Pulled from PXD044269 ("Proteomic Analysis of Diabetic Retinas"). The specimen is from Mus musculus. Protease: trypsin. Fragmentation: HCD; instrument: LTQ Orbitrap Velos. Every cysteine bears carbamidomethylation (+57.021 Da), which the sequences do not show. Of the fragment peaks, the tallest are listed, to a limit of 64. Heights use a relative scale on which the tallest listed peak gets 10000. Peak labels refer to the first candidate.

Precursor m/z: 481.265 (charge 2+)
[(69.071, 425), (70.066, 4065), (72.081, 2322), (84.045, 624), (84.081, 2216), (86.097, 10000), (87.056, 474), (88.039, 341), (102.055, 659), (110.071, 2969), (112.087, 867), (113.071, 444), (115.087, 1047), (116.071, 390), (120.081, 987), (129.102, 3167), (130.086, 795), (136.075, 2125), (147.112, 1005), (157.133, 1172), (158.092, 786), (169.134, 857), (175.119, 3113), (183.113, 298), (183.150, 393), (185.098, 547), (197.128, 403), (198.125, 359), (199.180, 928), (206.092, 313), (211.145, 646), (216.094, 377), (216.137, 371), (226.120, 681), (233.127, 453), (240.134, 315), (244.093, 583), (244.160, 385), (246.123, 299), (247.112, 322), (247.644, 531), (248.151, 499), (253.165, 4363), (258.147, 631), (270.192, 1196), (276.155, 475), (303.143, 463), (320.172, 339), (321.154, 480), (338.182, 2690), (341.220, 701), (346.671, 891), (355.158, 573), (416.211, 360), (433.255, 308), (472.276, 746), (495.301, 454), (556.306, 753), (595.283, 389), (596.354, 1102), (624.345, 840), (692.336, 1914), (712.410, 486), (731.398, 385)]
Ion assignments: imm(P) (70.07), imm(E-H2O) (84.05), imm(L/I) (86.10), imm(E) (102.06), imm(R-NH3) (112.09), imm(Y) (136.08), y1-NH3 (158.09), y1 (175.12), internal PQ-CO (198.13), internal PQ (226.12), b2-NH3 (253.17), b2 (270.19), y2-H2O (320.17), y2-NH3 (321.15), y2 (338.18), y5^2 (346.67), internal PQE (355.16), y6-NH3^2 (416.21), b4 (495.30), y4 (595.28), a5 (596.35), b5 (624.35), y5 (692.34)
Suggested sequence: LRPQEYR
Assignment confidence: 95%
Runners-up: none
Modifications: none
Formula: C42H68N14O12
Calculated mass: 960.5141 Da
Matched intensity: 55%
Cleavages seen: 5 of 6
Protein match: Gamma-crystallin C (Crygc, Q61597)
Residues: 146-152
Measured neutral mass: 960.515 Da
Peptide ends: one end was not made by the enzyme